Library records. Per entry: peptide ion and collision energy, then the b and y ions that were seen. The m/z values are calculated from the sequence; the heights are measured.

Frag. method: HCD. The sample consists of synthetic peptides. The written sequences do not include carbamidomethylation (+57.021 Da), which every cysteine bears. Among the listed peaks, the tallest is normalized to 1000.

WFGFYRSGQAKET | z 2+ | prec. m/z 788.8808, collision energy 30
120.066 21 <y1>; 249.108 43 <y2>; 334.155 245 <b2>; 377.203 213 <y3>;
391.176 149 <b3>; 448.240 74 <y4>; 538.245 32 <b4>; 565.264 21 <b9(2+)>;
593.796 21 <y10(2+)>; 600.783 32 <b10(2+)>; 622.307 181 <y11(2+)>; 633.320 32 <y6>;
664.830 149 <b11(2+)>; 695.841 213 <y12(2+)>; 720.352 255 <y7>; 729.352 1000 <b12(2+)>;
857.409 64 <b6>; 876.453 64 <y8>; 944.441 32 <b7>; 1001.463 32 <b8>;
1039.517 128 <y9>; 1129.521 170 <b9>; 1186.585 64 <y10>; 1200.558 277 <b10>;
1243.607 521 <y11>; 1328.653 106 <b11>; 1390.675 117 <y12>

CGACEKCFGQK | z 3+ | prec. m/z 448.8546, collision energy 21
147.113 90 <y1>; 218.059 90 <b2>; 240.134 70 <y4(2+)>; 289.096 110 <b3>;
320.150 100 <y5(2+)>; 332.193 150 <y3>; 353.636 30 <b6(2+)>; 384.197 100 <y6(2+)>;
433.651 50 <b7(2+)>; 479.261 200 <y4>; 507.186 20 <b8(2+)>; 528.734 410 <y8(2+)>;
535.696 30 <b9(2+)>; 564.252 560 <y9(2+)>; 578.170 60 <b5>; 592.763 1000 <y10(2+)>;
599.726 70 <b10(2+)>; 639.292 220 <y5>; 706.265 30 <b6>; 1070.385 30 <b9>

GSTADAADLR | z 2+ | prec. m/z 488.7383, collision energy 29
145.061 40 <b2>; 175.119 60 <y1>; 246.108 50 <b3>; 288.203 560 <y2>;
317.146 30 <b4>; 366.188 20 <y7(2+)>; 403.230 110 <y3>; 416.712 30 <y8(2+)>;
432.173 20 <b5>; 474.267 230 <y4>; 503.210 10 <b6>; 545.304 460 <y5>;
660.331 1000 <y6>; 731.368 520 <y7>; 832.416 110 <y8>

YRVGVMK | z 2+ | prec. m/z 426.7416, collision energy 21
147.113 570 <y1>; 278.153 230 <y2>; 320.172 60 <b2>; 353.689 20 <b6(2+)>;
419.240 60 <b3>; 434.243 20 <y4>; 476.262 60 <b4>; 533.312 110 <y5>;
575.330 580 <b5>; 706.370 1000 <b6>

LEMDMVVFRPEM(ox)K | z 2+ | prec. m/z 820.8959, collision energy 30
147.113 171 <y1>; 243.134 886 <b2>; 294.148 143 <y2>; 374.174 29 <b3>;
489.201 400 <b4>; 520.244 229 <y4>; 576.799 114 <y9(2+)>; 620.242 143 <b5>;
634.312 86 <y10(2+)>; 676.345 314 <y5>; 699.833 343 <y11(2+)>; 719.310 143 <b6>;
764.354 86 <y12(2+)>; 823.413 657 <y6>; 922.482 1000 <y7>; 1021.550 514 <y8>;
1121.548 286 <b9>; 1152.590 257 <y9>; 1267.617 286 <y10>; 1347.644 57 <b11>;
1398.658 200 <y11>; 1494.679 86 <b12>

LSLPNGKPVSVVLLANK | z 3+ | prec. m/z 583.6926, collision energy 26
147.113 10 <y1>; 201.123 100 <b2>; 261.156 20 <y2>; 314.207 20 <b3>;
329.218 10 <y6(2+)>; 332.193 50 <y3>; 445.277 70 <y4>; 520.329 20 <y10(2+)>;
546.824 20 <b11(2+)>; 558.361 100 <y5>; 596.358 20 <b12(2+)>; 612.887 20 <y12(2+)>;
657.429 90 <y6>; 669.909 50 <y13(2+)>; 709.443 40 <b14(2+)>; 710.420 50 <b7>;
718.435 1000 <y14(2+)>; 756.498 20 <y7>; 774.977 130 <y15(2+)>; 818.493 140 <y16(2+)>;
843.530 40 <y8>; 993.573 10 <b10>; 1039.651 120 <y10>; 1092.641 20 <b11>

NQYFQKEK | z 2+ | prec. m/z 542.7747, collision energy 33
147.113 1000 <y1>; 243.109 740 <b2>; 276.155 208 <y2>; 340.192 65 <y5(2+)>;
404.250 532 <y3>; 406.172 169 <b3>; 421.724 78 <y6(2+)>; 532.309 182 <y4>

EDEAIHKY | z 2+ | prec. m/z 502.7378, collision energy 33
182.081 230 <y1>; 245.077 300 <b2>; 280.663 20 <y4(2+)>; 310.176 710 <y2>;
316.182 140 <y5(2+)>; 374.119 110 <b3>; 380.703 90 <y6(2+)>; 412.201 120 <b7(2+)>;
438.217 150 <y7(2+)>; 445.157 80 <b4>; 447.235 1000 <y3>; 558.241 20 <b5>;
560.319 330 <y4>; 631.356 420 <y5>; 695.299 50 <b6>; 760.399 260 <y6>;
823.394 140 <b7>; 875.426 150 <y7>

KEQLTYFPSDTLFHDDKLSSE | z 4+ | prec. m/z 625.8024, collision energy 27
148.060 50 <y1>; 235.092 20 <y2>; 300.671 10 <b5(2+)>; 322.124 10 <y3>;
499.287 20 <b4>; 530.914 580 <y14(3+)>; 539.246 10 <y9(2+)>; 579.937 100 <y15(3+)>;
600.335 80 <b5>; 646.312 30 <y11(2+)>; 678.330 10 <y6>; 703.825 40 <y12(2+)>;
747.341 130 <y13(2+)>; 763.398 410 <b6>; 793.357 20 <y7>; 795.868 1000 <y14(2+)>;
869.402 70 <y15(2+)>; 910.467 100 <b7>; 930.416 30 <y8>; 950.934 20 <y16(2+)>;
1077.485 20 <y9>

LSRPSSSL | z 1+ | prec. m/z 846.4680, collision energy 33
201.123 40 <b2>; 306.166 30 <y3>; 357.224 520 <b3>; 393.198 30 <y4>;
490.251 450 <y5>; 628.341 20 <b6>; 646.352 50 <y6>; 715.373 120 <b7>;
733.384 1000 <y7>